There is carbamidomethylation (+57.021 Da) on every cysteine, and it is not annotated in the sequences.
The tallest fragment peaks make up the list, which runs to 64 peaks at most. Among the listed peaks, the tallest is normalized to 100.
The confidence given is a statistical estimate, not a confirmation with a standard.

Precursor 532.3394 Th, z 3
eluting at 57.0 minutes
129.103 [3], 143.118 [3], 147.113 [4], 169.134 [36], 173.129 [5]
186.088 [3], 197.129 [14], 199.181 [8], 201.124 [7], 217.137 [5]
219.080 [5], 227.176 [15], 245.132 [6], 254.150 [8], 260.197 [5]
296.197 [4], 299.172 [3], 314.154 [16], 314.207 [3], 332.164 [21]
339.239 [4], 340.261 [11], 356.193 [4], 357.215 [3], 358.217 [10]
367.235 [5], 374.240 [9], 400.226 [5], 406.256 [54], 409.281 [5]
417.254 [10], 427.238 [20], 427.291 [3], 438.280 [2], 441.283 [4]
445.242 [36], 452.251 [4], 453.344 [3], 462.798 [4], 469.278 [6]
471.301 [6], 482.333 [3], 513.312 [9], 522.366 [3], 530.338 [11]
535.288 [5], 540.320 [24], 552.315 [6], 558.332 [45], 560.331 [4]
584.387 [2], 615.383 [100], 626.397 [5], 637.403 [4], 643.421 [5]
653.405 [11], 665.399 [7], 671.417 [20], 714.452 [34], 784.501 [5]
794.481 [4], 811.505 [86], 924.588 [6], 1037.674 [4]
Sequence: LSMIILLPVGIANLK (secure, 99%)
Formula: C75H135N17O18S; Calculated mass: 1593.9892 Da; Explained intensity: 83%; Source protein: Serpin B11 (SERPINB11, Q96P15); Protein's organism: Homo sapiens
Peak assignments: y1-18 at 129.103, y1 at 147.113, internal-PV-28 at 169.134, a2 at 173.129, internal-AN at 186.088, internal-PV at 197.129, internal-II-28 at 199.181, b2 at 201.124, internal-MI-28 at 217.137, internal-SM at 219.080, internal-II at 227.176, internal-MI at 245.132, internal-PVG at 254.150, y2 at 260.197, internal-IAN at 299.172, b3-18 at 314.154, b3 at 332.164, internal-IIL at 340.261, internal-GIAN at 356.193, y3-17 at 357.215, internal-MII at 358.217, internal-LPVG at 367.235, y3 at 374.240, y8^2+ at 406.256, b4-18 at 427.238, internal-IILL at 453.344, y9^2+ at 462.798, internal-MIIL at 471.301, a5 at 530.338, b5-18 at 540.320, internal-PVGIAN at 552.315, b5 at 558.332, y6 at 615.383, a6 at 643.421, b6-18 at 653.405, b6 at 671.417, y7 at 714.452, b7 at 784.501, y8-17 at 794.481, y8 at 811.505, y9 at 924.588, y10 at 1037.674

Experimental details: The sample derives from Homo sapiens. Proteolytic enzyme: trypsin. Precursors were fragmented using HCD.